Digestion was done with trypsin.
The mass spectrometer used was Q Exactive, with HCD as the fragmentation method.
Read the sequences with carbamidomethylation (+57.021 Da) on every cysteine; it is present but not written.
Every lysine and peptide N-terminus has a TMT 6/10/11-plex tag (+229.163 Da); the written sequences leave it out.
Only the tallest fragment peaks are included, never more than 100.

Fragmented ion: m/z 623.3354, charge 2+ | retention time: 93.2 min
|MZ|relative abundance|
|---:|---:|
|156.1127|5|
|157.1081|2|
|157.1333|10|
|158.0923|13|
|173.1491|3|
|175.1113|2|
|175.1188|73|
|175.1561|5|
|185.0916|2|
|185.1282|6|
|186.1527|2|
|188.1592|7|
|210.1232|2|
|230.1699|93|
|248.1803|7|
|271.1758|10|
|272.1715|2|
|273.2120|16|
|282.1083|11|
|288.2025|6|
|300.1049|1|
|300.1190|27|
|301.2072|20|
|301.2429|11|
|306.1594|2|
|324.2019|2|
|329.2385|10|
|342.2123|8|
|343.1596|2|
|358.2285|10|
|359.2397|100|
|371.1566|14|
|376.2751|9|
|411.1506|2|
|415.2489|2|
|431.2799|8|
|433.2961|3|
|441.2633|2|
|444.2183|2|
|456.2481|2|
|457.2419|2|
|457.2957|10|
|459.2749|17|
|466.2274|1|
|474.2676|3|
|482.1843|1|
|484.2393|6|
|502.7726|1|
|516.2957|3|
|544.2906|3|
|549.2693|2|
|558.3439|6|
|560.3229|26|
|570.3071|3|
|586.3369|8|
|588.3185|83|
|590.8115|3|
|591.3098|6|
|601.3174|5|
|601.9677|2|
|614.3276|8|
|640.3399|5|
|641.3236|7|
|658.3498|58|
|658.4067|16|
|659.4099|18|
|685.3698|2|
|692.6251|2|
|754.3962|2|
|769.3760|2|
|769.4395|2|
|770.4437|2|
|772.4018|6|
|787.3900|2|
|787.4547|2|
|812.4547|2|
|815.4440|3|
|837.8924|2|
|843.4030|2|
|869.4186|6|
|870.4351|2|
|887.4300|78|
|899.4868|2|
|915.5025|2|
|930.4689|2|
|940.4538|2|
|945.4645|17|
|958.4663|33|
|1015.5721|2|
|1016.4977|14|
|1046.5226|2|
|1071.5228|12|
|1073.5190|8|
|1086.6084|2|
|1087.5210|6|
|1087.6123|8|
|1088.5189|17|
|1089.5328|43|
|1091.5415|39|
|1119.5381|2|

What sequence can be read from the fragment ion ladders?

The precursor's neutral mass is 1244.656 Da, given m/z 623.3354 and charge 2+.

The y series is read from the C-terminus and starts from water plus a proton (19.018):
y1 175.1188: +156.1010 = R
y2 288.2025: +113.0837 = L/I
y3 359.2397: +71.0372 = A
y4 474.2676: +115.0279 = D
y6 658.3498: +184.0822 = possibly P + S (order not shown)
y7 787.3900: +129.0402 = E
y9 945.4645: +158.0745 = possibly A + S, or G + T (order not shown)
Last y ion to whole peptide (MH+): 300.20 = A with the terminal +229.16

b ions, from the N-terminus, starting at a proton (1.007):
b1 301.2072: +300.1999 = A with the terminal +229.16
b2 358.2285: +57.0213 = G
b3 459.2749: +101.0464 = T
b4 588.3185: +129.0436 = E
b5 685.3698: +97.0513 = P
b6 772.4018: +87.0320 = S
b7 887.4300: +115.0282 = D
b8 958.4663: +71.0363 = A
Spacing between the final b ion and MH+ minus water: 269.19 = possibly L/I + R (order not shown)

The match is AGTEPSDAIR (calculated mass 1244.656 Da). Caveat: nothing in these steps tells L from I.

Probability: 99%
Peaks accounted for: 359.2397 is y3, 230.1699 is tag ion, 588.3185 is b4, 887.4300 is b7, 175.1188 is y1, 658.3498 is y6, 958.4663 is b8, 300.1190 is PSD internal, 560.3229 is a4, 301.2072 is b1, 945.4645 is y9, 459.2749 is b3, 273.2120 is a1, 371.1566 is PSDA internal, 158.0923 is y1-NH3, 282.1083 is PSD-H2O internal, 157.1333 is AI-CO internal, 358.2285 is b2, 271.1758 is y2-NH3, 342.2123 is y3-NH3, 614.3276 is precursor-H2O²⁺, 431.2799 is a3, 641.3236 is y6-NH3, 484.2393 is PSDAI internal, 869.4186 is b7-H2O, 772.4018 is b6, 185.1282 is AI internal, 288.2025 is y2, 640.3399 is y6-H2O, 570.3071 is b4-H2O, 474.2676 is y4, 940.4538 is b8-H2O, 457.2419 is y4-NH3, 441.2633 is b3-H2O, 754.3962 is b6-H2O, 930.4689 is a8, 787.3900 is y7, 685.3698 is b5, 185.0916 is PS internal, 870.4351 is y8-H2O, 769.3760 is y7-H2O, 157.1081 is y1-H2O
Likely also present: VQEPQGK, 2+, precursor 622.37. Ions: 376.2751 is y1, 433.2961 is y2, 457.2957 is b2, 586.3369 is b3, 658.4067 is y4, 787.4547 is y5, 915.5025 is y6